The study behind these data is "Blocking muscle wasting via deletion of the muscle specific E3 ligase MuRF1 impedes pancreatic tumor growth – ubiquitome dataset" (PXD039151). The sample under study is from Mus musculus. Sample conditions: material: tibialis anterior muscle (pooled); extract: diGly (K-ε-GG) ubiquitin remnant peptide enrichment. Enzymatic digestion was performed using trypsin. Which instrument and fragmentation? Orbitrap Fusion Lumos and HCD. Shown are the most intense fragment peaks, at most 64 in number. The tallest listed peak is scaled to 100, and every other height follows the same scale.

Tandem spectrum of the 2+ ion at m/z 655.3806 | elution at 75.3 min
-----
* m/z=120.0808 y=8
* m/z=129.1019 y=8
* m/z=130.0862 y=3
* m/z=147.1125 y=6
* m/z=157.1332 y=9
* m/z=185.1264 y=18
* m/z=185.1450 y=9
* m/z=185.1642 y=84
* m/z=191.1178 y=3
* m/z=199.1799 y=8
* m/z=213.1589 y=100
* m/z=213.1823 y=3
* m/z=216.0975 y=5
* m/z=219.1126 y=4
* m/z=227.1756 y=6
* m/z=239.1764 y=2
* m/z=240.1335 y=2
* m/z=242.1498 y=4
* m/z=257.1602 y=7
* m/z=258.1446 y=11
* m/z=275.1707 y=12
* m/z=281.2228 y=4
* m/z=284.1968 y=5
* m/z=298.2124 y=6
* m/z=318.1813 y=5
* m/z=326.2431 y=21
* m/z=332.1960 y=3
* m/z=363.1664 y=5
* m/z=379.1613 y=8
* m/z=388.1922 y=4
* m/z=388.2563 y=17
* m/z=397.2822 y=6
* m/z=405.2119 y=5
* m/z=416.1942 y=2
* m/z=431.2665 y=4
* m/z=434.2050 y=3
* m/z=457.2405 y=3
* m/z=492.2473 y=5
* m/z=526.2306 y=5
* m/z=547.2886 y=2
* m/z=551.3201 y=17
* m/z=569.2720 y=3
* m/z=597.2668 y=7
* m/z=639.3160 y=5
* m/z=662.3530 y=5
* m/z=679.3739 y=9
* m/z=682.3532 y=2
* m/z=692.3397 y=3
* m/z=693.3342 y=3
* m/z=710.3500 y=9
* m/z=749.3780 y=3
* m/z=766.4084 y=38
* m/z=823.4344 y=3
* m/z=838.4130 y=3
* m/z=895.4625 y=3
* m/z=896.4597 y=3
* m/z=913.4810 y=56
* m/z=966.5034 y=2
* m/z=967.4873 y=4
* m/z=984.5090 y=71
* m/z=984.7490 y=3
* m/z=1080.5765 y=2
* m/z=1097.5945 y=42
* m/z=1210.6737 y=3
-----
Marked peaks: y1 +K 147.1125, y2 +Q 275.1707, y3 +L 388.2563, y4 +Y 551.3201, y5 +Q 679.3739, y6 +S 766.4084, y7 +F 913.4810, y7^2+ 457.2405, y8 +A 984.5090, y9 +I 1097.5945, y10 +L 1210.6737, b2 +VL 213.1589, b3 +I 326.2431, b4 +A 397.2822, y1-H2O 129.1019, y1-NH3 130.0862, y2-H2O 257.1602, y2-NH3 258.1446, y5-NH3 662.3530, y6-NH3 749.3780, y7-H2O 895.4625, y7-NH3 896.4597, y8-H2O 966.5034, y8-NH3 967.4873, y9-NH3 1080.5765, a2 185.1642, internal IA-CO 157.1332, internal IA 185.1264, internal AF-CO 191.1178, internal LI-CO 199.1799, internal SQ 216.0975, internal AF 219.1126, internal LI 227.1756, internal LQ 242.1498, internal LIA 298.2124, internal IAF 332.1960, internal FSQ 363.1664, internal SQY 379.1613, internal QYL 405.2119, internal AFSQ 434.2050, internal SQYL 492.2473, internal FSQY 526.2306, imm(F) 120.0808
Match: VLIAFSQYLQK
P(correct): 0.99
Alternatives: -
Modifications: none
Monoisotopic mass: 1308.7442 Da
Precursor error: +1.9 ppm
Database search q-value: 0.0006
Neutral mass: 1308.747 Da